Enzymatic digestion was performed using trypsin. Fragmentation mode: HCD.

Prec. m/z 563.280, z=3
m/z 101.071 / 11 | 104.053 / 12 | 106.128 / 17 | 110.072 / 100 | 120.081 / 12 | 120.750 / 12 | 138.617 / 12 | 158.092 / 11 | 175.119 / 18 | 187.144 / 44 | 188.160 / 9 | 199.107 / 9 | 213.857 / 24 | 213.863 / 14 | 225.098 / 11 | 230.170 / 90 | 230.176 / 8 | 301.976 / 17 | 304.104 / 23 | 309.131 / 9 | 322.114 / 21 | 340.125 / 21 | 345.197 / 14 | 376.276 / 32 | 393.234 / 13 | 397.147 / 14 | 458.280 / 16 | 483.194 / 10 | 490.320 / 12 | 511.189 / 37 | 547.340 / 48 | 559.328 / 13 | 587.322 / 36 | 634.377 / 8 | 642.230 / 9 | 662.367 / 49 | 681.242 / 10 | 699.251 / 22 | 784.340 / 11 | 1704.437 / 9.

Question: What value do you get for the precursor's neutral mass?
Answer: A neutral mass of 1686.818 Da follows from (m/z − 1.00728) × 3.

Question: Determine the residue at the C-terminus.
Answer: Lysine, symbol K.

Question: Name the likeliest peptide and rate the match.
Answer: DSHGNMGLTIDGNK(+229.16)
Est. probability: 0.99

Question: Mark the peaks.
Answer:
immonium M: 104.053
immonium H: 110.072
internal SH: 225.098
cleaved tag: 230.170
internal HGN: 309.131
b3-H2O: 322.114
b3: 340.125
y1: 376.276
b4: 397.147
a5: 483.194
y2: 490.320
b5: 511.189
y3: 547.340
b6: 642.230
y4: 662.367
b7-H2O: 681.242
b7: 699.251

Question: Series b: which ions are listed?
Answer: b3, b4, b5, b6 and b7.

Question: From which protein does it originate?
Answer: Regulator of chromosome condensation (Rcc1, P25171), residues 155 to 168.